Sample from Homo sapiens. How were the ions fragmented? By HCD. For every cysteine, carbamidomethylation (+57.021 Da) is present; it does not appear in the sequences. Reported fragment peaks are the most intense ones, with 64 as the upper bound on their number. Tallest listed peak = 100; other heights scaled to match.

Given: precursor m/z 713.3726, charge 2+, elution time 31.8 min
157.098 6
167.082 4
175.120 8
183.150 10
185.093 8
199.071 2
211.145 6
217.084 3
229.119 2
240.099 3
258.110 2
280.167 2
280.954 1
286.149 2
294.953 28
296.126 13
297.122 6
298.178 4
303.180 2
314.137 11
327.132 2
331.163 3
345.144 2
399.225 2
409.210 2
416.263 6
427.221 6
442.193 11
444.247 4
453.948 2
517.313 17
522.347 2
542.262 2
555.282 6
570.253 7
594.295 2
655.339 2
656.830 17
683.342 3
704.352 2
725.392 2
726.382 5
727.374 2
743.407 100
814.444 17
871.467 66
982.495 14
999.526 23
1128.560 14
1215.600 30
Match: LPSEQGAPETLQR
Confidence: 99%
Chemical formula: C60H100N18O22
Monoisotopic mass: 1424.7260 Da
Error: +3.3 ppm
Backbone bonds with an ion: 11 of 12
Protein match: NF-kappa-B essential modulator (IKBKG, Q9Y6K9)
Position in protein: 41-53
Taxon: Homo sapiens
Measured neutral mass: 1424.731 Da
Identified fragments: 157.098 internal-PS-CO, 167.082 internal-PS-H2O, 175.120 y1+, 183.150 a2+, 185.093 internal-PS, 199.071 internal-SE-H2O, 211.145 b2+, 217.084 internal-SE, 240.099 internal-EQ-H2O, 258.110 internal-EQ, 280.167 b3-H2O+, 286.149 y2-NH3+, 296.126 internal-PSE-H2O, 298.178 b3+, 303.180 y2+, 314.137 internal-PSE, 327.132 internal-SEQ-H2O, 345.144 internal-SEQ, 399.225 a4+, 409.210 b4-H2O+, 416.263 y3+, 427.221 b4+, 442.193 internal-PSEQ, 517.313 y4+, 555.282 b5+, 570.253 internal-PSEQGA, 594.295 b6-H2O+, 655.339 a7+, 656.830 y12++, 683.342 b7+, 725.392 y6-H2O+, 726.382 y6-NH3+, 743.407 y6+, 814.444 y7+, 871.467 y8+, 982.495 y9-NH3+, 999.526 y9+, 1128.560 y10+, 1215.600 y11+